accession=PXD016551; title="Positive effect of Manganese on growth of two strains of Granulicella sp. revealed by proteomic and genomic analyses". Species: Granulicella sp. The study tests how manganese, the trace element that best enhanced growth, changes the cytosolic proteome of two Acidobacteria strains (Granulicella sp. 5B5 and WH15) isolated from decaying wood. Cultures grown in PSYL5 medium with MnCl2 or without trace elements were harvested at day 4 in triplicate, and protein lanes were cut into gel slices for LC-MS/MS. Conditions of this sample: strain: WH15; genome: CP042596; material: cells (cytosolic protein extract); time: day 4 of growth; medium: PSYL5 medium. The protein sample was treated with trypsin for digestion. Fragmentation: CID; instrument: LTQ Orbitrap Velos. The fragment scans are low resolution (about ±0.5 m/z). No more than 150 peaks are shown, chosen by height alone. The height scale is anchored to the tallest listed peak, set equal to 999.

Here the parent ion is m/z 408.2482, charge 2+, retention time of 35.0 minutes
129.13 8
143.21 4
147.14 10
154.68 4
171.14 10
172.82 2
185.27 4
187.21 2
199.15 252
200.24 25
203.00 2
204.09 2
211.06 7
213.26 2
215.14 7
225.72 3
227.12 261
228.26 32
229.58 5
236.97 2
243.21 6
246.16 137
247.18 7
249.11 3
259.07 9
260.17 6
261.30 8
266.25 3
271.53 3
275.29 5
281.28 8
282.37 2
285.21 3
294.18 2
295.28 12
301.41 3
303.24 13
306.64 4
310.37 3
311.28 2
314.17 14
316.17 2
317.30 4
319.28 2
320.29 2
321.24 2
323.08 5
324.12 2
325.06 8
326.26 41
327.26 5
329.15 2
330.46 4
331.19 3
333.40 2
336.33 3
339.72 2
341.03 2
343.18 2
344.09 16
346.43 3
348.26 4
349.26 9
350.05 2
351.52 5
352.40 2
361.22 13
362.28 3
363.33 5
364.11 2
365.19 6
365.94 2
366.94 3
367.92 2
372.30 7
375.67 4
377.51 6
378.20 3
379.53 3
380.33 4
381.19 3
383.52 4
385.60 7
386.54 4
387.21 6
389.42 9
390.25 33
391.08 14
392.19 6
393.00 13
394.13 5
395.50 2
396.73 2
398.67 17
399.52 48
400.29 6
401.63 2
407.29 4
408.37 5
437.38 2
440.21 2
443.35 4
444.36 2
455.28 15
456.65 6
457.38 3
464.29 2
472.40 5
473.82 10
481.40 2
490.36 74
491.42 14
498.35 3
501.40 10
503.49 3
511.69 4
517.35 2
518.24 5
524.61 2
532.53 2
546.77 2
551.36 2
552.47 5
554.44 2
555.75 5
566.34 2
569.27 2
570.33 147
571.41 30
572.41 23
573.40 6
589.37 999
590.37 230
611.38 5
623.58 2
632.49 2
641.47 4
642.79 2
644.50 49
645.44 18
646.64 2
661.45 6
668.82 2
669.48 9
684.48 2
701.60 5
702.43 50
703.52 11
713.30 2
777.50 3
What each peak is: 199.15 [a2], 227.12 [b2], 246.16 [y2], 326.26 [b3], 490.36 [y4], 491.42 [y4 isotope], 570.33 [b5], 589.37 [y5], 590.37 [y5 isotope], 702.43 [y6], 703.52 [y6 isotope]
Call: LLVEDVK 0.99
Modified residues: none; Chemical formula: C37H66N8O12; Calculated mass: 814.4800 Da